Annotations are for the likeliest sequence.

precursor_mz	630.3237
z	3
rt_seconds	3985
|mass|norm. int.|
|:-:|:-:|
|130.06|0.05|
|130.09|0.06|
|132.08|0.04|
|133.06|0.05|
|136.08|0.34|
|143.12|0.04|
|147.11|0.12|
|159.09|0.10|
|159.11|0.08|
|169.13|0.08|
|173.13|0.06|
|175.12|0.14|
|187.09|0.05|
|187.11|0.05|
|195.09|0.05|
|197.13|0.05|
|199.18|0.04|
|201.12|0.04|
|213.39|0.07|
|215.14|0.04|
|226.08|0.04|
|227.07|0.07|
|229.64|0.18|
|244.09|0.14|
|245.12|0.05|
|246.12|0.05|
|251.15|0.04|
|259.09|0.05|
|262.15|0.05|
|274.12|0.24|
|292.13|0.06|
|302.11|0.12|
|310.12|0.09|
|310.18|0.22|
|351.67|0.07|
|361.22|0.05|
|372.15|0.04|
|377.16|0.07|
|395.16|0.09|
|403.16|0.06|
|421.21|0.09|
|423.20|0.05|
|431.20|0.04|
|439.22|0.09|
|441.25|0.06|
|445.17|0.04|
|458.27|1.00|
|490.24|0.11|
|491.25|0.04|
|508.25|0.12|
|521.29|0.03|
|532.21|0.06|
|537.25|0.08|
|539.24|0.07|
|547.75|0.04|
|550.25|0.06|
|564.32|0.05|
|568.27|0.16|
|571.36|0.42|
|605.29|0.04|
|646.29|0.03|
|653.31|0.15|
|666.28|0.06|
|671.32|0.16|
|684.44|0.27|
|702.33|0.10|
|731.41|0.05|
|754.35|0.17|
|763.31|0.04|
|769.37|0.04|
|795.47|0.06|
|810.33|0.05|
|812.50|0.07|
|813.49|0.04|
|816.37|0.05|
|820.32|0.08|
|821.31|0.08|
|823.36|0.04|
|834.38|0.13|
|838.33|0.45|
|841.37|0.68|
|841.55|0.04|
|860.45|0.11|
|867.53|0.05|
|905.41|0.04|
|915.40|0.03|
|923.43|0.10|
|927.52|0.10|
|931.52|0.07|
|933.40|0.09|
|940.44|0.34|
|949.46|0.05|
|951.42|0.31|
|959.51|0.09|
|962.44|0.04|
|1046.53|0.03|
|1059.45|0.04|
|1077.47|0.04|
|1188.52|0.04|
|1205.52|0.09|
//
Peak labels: 175.12 [y1], 262.15 [y2], 361.22 [y3], 458.27 [y4], 229.64 [y4++], 571.36 [y5], 684.44 [y6], 812.50 [y7], 927.52 [y8], 508.25 [b4], 671.32 [b5], 834.38 [b6], 962.44 [b7], 1077.47 [b8], 539.24 [b8++], 1205.52 [b9], 245.12 [y2-NH3], 441.25 [y4-NH3], 795.47 [y7-NH3], 377.16 [b3-H2O], 490.24 [b4-H2O], 653.31 [b5-H2O], 816.37 [b6-H2O], 1059.45 [b8-H2O], 372.15 [int QDQ], 136.08 [imm. Y]
Candidate peptides:
1. EQHLYYQDQLLPVSR	99%
Modified residues: none
Calculated mass: 1887.9479 Da
Precursor error: +0.7 ppm
Matched intensity: 37%
Backbone bonds with an ion: 11 of 14
Order not shown by the fragments: E1-L4
Further peaks fit a co-eluting peptide: GHDLNEDGLVSWEEYK, charge 3, m/z 630.96; its peaks: 147.11 [y1], 195.09 [b2], 310.12 [b3], 310.18 [y2], 423.20 [b4], 439.22 [y3], 537.25 [b5], 568.27 [y4], 666.28 [b6], 754.35 [y5], 838.33 [b8], 841.37 [y6], 940.44 [y7], 951.42 [b9]

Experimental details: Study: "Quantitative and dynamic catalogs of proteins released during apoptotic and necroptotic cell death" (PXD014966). Source organism: Homo sapiens. The study maps proteins released by human myeloid cells undergoing TNF-induced apoptosis or necroptosis using label-free proteomics in time-course experiments. These runs are total proteomes of cells treated with vehicle, a caspase inhibitor, or TNF plus a SMAC mimetic for 1 to 7 hours. Sample details: time: 7 h; method: label-free. The protein sample was treated with trypsin for digestion. Peptide fragmentation: HCD.